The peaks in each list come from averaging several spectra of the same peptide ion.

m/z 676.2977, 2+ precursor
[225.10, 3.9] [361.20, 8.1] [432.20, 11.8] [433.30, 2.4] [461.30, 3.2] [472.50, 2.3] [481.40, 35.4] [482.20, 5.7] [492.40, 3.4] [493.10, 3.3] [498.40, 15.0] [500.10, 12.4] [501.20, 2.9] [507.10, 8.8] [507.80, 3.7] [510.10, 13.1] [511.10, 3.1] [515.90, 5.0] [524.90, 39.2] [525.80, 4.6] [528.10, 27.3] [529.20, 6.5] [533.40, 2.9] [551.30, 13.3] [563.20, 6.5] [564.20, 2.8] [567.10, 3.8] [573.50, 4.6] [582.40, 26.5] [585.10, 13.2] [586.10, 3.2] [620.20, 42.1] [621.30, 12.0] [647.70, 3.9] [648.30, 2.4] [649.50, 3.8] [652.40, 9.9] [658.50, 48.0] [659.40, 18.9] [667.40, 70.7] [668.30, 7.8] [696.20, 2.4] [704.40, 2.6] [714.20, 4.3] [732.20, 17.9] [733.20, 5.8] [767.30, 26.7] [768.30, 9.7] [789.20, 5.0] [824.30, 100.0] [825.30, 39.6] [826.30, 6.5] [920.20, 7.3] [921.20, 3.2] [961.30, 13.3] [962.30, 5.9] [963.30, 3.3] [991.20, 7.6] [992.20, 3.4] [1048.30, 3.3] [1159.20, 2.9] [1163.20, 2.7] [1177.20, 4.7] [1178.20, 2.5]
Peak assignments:
y3+ +SVR	361.20
y4+ +A	432.20
y5+ +M	563.20
y6+ +G	620.20
y7+ +F	767.30
y8+ +G	824.30
y9+ +H	961.30
y9++	481.40
y10++ +S	524.90
y11++ +D	582.40
y12++ +M	647.70
b5+	528.10
b6+ +G	585.10
b7+ +F	732.20
b8+ +G	789.20
b9+ +M	920.20
b10+ +A	991.20
b5-H2O+	510.10
b6-H2O+	567.10
b7-H2O+	714.20
a5+	500.10
precursor-H2O++	667.40
y4+ isotope	433.30
b5+ isotope	529.20
y5+ isotope	564.20
b6+ isotope	586.10
y6+ isotope	621.30
b7+ isotope	733.20
y7+ isotope	768.30
y8+ isotope	825.30
b9+ isotope	921.20
y9+ isotope	962.30
b10+ isotope	992.20
Candidate sequences:
  GMDSHGFGMASVR (prob. 0.99)
Mods: none
Cleavages seen: 10 of 12
Protein match: 2-amino-3-ketobutyrate coenzyme A ligase (kbl, P0AB77)
Location: 68-80
Organism: Escherichia coli

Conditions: The biological material was derived from Escherichia coli. Spectra were acquired by CID fragmentation. Fragment tolerance: 0.5 m/z.